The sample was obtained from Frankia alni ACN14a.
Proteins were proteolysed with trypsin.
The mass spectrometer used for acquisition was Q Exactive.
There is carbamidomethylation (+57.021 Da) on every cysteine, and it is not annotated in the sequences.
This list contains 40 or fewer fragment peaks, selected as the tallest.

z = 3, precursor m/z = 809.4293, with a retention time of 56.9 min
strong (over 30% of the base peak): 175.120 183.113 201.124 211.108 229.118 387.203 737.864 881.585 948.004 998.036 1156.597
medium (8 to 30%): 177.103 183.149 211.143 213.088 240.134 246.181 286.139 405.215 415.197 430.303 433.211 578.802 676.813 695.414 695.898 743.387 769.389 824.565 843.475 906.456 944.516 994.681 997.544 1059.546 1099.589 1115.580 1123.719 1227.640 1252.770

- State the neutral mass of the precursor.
  2425.266 Da; that is (m/z − 1.00728) times 3.

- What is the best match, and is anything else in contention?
  EVGFVGTSEMHEELGPIALAIVK
How sure: 0.99

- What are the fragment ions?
  201.12 [a2], 948.00 [y18^2], 211.11 [b2-H2O], 881.59 [y9], 229.12 [b2], 1099.59 [y21^2], 997.54 [y19^2], 415.20 [b4-H2O], 246.18 [y2], 286.14 [b3], 1252.77 [y12], 405.22 [a4], 430.30 [y4], 433.21 [b4], 1123.72 [y11], 824.57 [y8], 695.41 [y13^2], 994.68 [y10]
Looks chimeric with: TDWGPIVFGTQAPDTGNAEIIAR (3+, m/z 810.41): 175.12 [y1], 769.39 [b7], 843.48 [y8], 944.52 [y9], 1059.55 [y10], 1156.60 [y11], 1227.64 [y12]